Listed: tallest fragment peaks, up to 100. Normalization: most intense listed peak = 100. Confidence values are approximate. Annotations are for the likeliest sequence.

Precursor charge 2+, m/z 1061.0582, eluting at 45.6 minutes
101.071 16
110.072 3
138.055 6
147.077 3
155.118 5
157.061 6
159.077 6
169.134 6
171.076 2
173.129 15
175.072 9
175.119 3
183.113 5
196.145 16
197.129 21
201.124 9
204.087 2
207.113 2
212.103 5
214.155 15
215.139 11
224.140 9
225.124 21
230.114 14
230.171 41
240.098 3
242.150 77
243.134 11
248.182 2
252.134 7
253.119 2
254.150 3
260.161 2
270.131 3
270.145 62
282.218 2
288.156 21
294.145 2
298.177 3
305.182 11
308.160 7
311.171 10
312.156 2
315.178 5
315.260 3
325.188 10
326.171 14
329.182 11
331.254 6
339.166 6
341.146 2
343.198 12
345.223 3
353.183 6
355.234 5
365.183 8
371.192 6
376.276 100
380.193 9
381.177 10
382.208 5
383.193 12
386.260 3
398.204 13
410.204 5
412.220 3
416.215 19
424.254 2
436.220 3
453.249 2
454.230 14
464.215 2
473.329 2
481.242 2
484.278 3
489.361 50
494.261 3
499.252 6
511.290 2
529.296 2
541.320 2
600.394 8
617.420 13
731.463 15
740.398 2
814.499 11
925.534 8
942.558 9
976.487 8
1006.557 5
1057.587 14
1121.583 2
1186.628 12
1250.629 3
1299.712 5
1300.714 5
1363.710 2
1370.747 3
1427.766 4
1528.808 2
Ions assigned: 376.276 (y(1) +K(+229.16)), 489.361 (y(2) +L), 617.420 (y(3) +Q), 731.463 (y(4) +N), 1006.557 (y(6) +QM(+15.99)), 1121.583 (y(7) +D), 1250.629 (y(8) +E), 1363.710 (y(9) +L), 175.072 (b(2) +SS), 288.156 (b(3) +I), 416.215 (b(4) +Q), 529.296 (b(5) +I), 600.394 (y(3)-NH3), 814.499 (y(5)-CH4SO), 942.558 (y(6)-CH4SO), 1057.587 (y(7)-CH4SO), 1186.628 (y(8)-CH4SO), 1299.712 (y(9)-CH4SO), 1370.747 (y(10)-CH4SO), 1427.766 (y(11)-CH4SO), 157.061 (b(2)-H2O), 270.145 (b(3)-H2O), 398.204 (b(4)-H2O), 511.290 (b(5)-H2O), 740.398 (b(8)-H2O), 147.077 (a(2)), 260.161 (a(3)), 212.103 (TGA-H2O internal), 230.114 (TGA internal), 242.150 (GAL internal), 311.171 (SIQ-H2O internal), 325.188 (QIT-H2O internal), 329.182 (SIQ internal), 343.198 (QIT internal), 355.234 (IQI internal), 371.192 (GALE internal), 101.071 (immonium Q), 230.171 (whole tag), 1300.714 (y(9)-CH4SO iso1)
Putative peptide: SSIQITGALEDQM(+15.99)NQLK(+229.16) (very high)
Modified residues: oxidation on M13 and a TMT 6/10/11-plex tag on K17
Calculated monoisotopic mass: 2120.0986 Da
Taxon: Mus musculus
Neutral mass: 2120.102 Da
Stretches of unproven order: T6-A8, Q12-M13

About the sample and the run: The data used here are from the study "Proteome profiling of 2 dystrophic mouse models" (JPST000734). The sample derives from Mus musculus. Recorded for this sample: strain: C57BL/6 background; material: tibialis anterior muscle; health: mixed: healthy and Duchenne muscular dystrophy models; multiplexed genotypes: wild type, mdx, mdx52 (3 mice each); fraction: IEF fraction 41. The protease here was trypsin. Spectra were recorded on Q Exactive using HCD fragmentation.